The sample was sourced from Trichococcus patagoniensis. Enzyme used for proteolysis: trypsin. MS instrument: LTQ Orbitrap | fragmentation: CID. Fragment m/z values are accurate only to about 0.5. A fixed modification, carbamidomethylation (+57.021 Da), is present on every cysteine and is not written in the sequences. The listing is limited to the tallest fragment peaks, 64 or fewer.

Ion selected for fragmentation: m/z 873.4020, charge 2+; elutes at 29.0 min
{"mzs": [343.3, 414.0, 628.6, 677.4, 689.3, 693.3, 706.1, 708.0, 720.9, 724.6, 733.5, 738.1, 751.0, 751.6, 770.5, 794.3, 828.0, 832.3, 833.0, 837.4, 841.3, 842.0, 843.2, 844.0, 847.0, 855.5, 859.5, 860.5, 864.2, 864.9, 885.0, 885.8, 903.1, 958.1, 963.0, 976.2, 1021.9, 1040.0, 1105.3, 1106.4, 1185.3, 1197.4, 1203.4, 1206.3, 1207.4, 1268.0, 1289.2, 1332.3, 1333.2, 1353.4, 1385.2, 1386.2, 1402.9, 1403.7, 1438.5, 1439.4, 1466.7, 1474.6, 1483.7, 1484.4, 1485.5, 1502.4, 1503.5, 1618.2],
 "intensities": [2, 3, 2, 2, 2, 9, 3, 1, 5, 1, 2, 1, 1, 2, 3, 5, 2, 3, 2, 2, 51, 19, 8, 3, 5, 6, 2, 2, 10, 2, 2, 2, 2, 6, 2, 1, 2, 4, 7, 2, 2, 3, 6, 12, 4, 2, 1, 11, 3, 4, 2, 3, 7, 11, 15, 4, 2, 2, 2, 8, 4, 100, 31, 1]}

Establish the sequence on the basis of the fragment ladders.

Precursor (2+) at m/z 873.4020: neutral mass 1744.789 Da.

Series: y; read from: C-terminus; start: water plus a proton (19.018):
y? 343.3: +324.3 = unidentified residues
y? 414.0: +70.7 = A
y? 706.1: +292.1 = perhaps E + Y (order unknown)
y? 843.2: +137.1 = H
y? 958.1: +114.9 = D
y? 1105.3: +147.2 = F
y? 1206.3: +101.0 = T
y? 1353.4: +147.1 = possibly F, or M(+15.99)
Between the last y ion and the whole peptide (MH+): 392.4 = unidentified residues

b series | from N-terminus | start H+ (1.007):
b? 1203.4: +1202.4 = unidentified residues
b? 1332.3: +128.9 = E
b? 1502.4: +170.1 = perhaps A + V, or G + L/I (order unknown)
MH+ minus water minus the last b ion: 225.4 = perhaps K/Q + P (order unknown)

Between the cleavages of b 1203.4 and y 706.1, by the precursor mass: 162.7 = Y
Between the cleavages of b 1502.4 and y 343.3, by the precursor mass: 98.9 = V

Putting the steps together: <gap 392.4><gap 147.1>TFDHYEAV<gap 225.4>. This is not a full sequence.

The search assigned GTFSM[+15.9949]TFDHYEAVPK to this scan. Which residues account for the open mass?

392.4: GTFS, 392.170 by calculation
147.1: M[+15.9949], 147.035 by calculation
225.4: PK, 225.148 by calculation
The peptide's calculated mass is 1744.777 Da.

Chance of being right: 0.99
Annotation:
343.3,y3
414.0,y4
677.4,y11++
693.3,b12-H2O++
706.1,y6
794.3,y13++
843.2,y7
864.2,p-H2O++
958.1,y8
1105.3,y9
1106.4,y9 isotope
1185.3,b10-H2O
1203.4,b10
1206.3,y10
1207.4,y10 isotope
1332.3,b11
1333.2,b11 isotope
1353.4,y11
1484.4,b13-H2O
1485.5,b13-H2O isotope
1502.4,b13
1503.5,b13 isotope